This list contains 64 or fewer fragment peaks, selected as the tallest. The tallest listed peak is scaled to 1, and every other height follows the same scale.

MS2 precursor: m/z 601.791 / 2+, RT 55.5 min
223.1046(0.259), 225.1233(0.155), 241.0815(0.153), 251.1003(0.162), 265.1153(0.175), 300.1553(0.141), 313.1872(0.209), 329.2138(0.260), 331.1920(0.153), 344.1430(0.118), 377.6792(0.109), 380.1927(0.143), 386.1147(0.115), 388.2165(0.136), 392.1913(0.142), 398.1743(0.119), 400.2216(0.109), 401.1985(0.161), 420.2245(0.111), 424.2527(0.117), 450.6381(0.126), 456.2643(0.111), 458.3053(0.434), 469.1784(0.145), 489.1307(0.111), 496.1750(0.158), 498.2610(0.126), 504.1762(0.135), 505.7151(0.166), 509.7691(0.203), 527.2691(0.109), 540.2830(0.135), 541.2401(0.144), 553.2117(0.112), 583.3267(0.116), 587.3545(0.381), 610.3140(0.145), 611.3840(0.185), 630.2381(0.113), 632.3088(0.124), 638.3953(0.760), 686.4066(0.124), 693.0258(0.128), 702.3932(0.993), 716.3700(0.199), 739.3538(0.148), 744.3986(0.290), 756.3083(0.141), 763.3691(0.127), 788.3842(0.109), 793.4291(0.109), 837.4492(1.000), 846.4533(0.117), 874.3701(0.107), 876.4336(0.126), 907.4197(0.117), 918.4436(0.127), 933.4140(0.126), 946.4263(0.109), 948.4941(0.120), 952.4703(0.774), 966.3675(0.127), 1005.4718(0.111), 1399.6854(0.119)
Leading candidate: SYDSYEIVAR - 90%
Modifications: none
Chemical formula: C53H79N13O19
Theoretical neutral mass: 1201.5615 Da
Intensity explained: 24%
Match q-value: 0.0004
Protein: U3 small nucleolar RNA-associated protein 20 (utp20, O60055)
Protein positions: 1770-1779
Neutral mass: 1201.567 Da
Order not fixed by the main ion series: S1-Y2, S4-Y5, I7-R10
Labelled peaks:
837.45 y7
952.47 y8
458.31 y4
587.35 y5
223.10 a2
251.10 b2

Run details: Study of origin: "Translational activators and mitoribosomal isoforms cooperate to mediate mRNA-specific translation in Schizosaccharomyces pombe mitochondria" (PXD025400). Taxon: Schizosaccharomyces pombe 927. Experimental condition: material: mitochondria; extract: anti-cMyc immunoprecipitate. The protein sample was treated with trypsin for digestion. Tandem mass spectra were obtained on timsTOF Pro.